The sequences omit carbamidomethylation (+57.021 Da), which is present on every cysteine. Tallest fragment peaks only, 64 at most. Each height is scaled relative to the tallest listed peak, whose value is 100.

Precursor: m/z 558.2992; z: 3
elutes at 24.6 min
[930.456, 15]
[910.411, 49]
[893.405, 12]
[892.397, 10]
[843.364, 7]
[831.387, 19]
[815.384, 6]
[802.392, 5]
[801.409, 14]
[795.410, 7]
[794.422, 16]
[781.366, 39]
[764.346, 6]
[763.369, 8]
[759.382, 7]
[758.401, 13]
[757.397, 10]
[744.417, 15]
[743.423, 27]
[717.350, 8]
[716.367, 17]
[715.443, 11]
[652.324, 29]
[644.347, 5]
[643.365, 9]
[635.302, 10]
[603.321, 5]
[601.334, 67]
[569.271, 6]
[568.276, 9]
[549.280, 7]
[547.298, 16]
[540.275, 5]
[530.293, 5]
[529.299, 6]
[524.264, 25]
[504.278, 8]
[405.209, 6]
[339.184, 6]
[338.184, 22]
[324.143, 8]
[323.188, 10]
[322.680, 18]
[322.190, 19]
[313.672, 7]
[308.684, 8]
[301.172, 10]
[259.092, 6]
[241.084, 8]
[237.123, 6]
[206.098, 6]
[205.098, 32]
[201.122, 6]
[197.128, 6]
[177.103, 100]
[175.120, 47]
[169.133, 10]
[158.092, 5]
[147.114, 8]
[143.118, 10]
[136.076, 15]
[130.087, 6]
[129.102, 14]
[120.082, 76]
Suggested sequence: GR[+28.0313]GFTPVVDDPVTER, 0.85
Chemical formula: C73H117N21O24
Calculated monoisotopic mass: 1671.8580 Da
Precursor mass error: +10.6 ppm
Bond coverage: 9 of 14
Source protein: Nebulette (NEBL, O76041)
Position in protein: 794-808
Precursor neutral mass: 1671.876 Da
Marked peaks:
m/z 120.082: F immonium
m/z 158.092: y(1)-NH3
m/z 175.120: y(1)
m/z 301.172: y(5)^2
m/z 313.672: b(6)-H2O^2
m/z 322.680: b(6)^2
m/z 405.209: y(3)
m/z 504.278: y(4)
m/z 547.298: b(5)
m/z 601.334: y(5)
m/z 644.347: b(6)
m/z 716.367: y(6)
m/z 743.423: b(7)
m/z 831.387: y(7)
m/z 930.456: y(8)

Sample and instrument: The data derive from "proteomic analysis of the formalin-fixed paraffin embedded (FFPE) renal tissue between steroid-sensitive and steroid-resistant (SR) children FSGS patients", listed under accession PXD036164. The biological material was derived from Homo sapiens. Sample details: material: kidney biopsy, formalin-fixed paraffin-embedded; clinical group: focal segmental glomerulosclerosis (children). Protein digestion was performed with trypsin. Acquisition: HCD on Q Exactive HF.